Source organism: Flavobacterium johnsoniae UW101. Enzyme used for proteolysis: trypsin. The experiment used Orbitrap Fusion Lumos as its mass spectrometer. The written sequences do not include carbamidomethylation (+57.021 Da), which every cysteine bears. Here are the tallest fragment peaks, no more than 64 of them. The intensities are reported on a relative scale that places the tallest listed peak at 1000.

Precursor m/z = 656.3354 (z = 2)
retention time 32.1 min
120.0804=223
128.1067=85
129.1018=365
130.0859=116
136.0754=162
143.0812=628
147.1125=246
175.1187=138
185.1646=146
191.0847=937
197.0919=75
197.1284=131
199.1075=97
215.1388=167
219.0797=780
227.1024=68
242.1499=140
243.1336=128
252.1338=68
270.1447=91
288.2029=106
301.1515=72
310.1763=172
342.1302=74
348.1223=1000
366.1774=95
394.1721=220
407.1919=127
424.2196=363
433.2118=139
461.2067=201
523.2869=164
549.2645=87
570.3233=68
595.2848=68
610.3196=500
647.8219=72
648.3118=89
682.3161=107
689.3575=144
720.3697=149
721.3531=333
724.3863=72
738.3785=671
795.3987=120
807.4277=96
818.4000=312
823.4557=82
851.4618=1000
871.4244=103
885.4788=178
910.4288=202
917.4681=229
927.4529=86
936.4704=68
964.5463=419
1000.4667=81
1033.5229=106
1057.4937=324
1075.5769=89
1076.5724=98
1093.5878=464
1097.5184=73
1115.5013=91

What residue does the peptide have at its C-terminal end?
Residue: lysine (K).

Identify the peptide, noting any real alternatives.
SMEIIQSVNYK
Estimated probability: 0.99

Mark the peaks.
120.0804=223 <none>
128.1067=85 <none>
129.1018=365 <y1-H2O>
130.0859=116 <y1-NH3>
136.0754=162 <imm(Y)>
143.0812=628 <none>
147.1125=246 <y1>
175.1187=138 <none>
185.1646=146 <none>
191.0847=937 <a2>
197.0919=75 <none>
197.1284=131 <none>
199.1075=97 <none>
215.1388=167 <int EI-CO>
219.0797=780 <b2>
227.1024=68 <none>
242.1499=140 <int IQ>
243.1336=128 <int EI>
252.1338=68 <none>
270.1447=91 <none>
288.2029=106 <none>
301.1515=72 <int SVN>
310.1763=172 <y2>
342.1302=74 <none>
348.1223=1000 <b3>
366.1774=95 <none>
394.1721=220 <none>
407.1919=127 <y3-NH3>
424.2196=363 <y3>
433.2118=139 <a4>
461.2067=201 <b4>
523.2869=164 <y4>
549.2645=87 <none>
570.3233=68 <none>
595.2848=68 <none>
610.3196=500 <y5>
647.8219=72 <p-NH3(2+)>
648.3118=89 <none>
682.3161=107 <none>
689.3575=144 <none>
720.3697=149 <y6-H2O>
721.3531=333 <y6-NH3>
724.3863=72 <none>
738.3785=671 <y6>
795.3987=120 <none>
807.4277=96 <none>
818.4000=312 <none>
823.4557=82 <none>
851.4618=1000 <y7>
871.4244=103 <b8-NH3>
885.4788=178 <none>
910.4288=202 <none>
917.4681=229 <none>
927.4529=86 <none>
936.4704=68 <none>
964.5463=419 <y8>
1000.4667=81 <none>
1033.5229=106 <none>
1057.4937=324 <none>
1075.5769=89 <y9-H2O>
1076.5724=98 <y9-H2O M+1>
1093.5878=464 <y9>
1097.5184=73 <none>
1115.5013=91 <none>

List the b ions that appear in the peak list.
b2, b3 and b4.

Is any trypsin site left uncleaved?
It has none.